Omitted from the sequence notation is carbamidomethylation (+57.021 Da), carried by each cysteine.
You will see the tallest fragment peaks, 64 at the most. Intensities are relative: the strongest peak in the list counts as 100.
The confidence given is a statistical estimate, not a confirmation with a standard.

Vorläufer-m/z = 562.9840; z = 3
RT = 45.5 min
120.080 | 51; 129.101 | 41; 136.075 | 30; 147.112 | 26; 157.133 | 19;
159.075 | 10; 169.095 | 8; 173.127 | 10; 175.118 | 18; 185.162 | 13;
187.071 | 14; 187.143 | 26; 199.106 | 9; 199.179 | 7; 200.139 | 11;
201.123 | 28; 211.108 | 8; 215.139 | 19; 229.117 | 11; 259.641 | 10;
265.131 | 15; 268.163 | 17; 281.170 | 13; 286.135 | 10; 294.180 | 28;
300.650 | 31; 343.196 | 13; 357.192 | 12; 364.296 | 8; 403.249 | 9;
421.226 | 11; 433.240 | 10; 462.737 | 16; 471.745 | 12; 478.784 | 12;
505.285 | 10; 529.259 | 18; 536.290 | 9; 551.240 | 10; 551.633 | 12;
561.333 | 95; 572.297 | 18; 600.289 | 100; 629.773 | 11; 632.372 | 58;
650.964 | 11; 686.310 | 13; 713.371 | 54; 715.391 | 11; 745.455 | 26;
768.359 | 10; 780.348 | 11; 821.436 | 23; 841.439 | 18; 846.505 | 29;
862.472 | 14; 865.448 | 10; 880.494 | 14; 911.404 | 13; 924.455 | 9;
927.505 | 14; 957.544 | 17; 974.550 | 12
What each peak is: y1 +K 147.112, y2 +F 294.180, y5 +PGL 561.333, y5++ 281.170, y6 +A 632.372, y7 +L 745.455, y8 +T 846.505, y9 +Q 974.550, b4 529.259, b4++ 265.131, b5 +A 600.289, b5++ 300.650, b6 +L 713.371, b6++ 357.192, b7 +Q 841.439, b7++ 421.226, b8++ +T 471.745, y1-H2O 129.101, y9-NH3 957.544, y9-H2O++ 478.784, b2-H2O 286.135, b5-CH4SO 536.290, b8-H2O 924.455, b8-H2O++ 462.737, a5 572.297, internal-AP 169.095, internal-TL-CO 187.143, internal-TL 215.139, internal-PGL 268.163, internal-LQT 343.196, F immonium 120.080
Potential peptides:
1) M(+15.99)RPQALQTLAPGLFK 99%
Mods: oxidation on M1
Monoisotopic mass: 1685.9287 Da
Precursor mass error: +0.9 ppm
Intensity explained: 67%
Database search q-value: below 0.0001
Protein's organism: Caenorhabditis elegans
Order not shown by the fragments: M1-Q4, P11-L13

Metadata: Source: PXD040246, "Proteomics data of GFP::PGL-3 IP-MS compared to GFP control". Sample origin: Caenorhabditis elegans. The digest was prepared with trypsin. Precursors were fragmented using HCD; instrument: Orbitrap Exploris 480.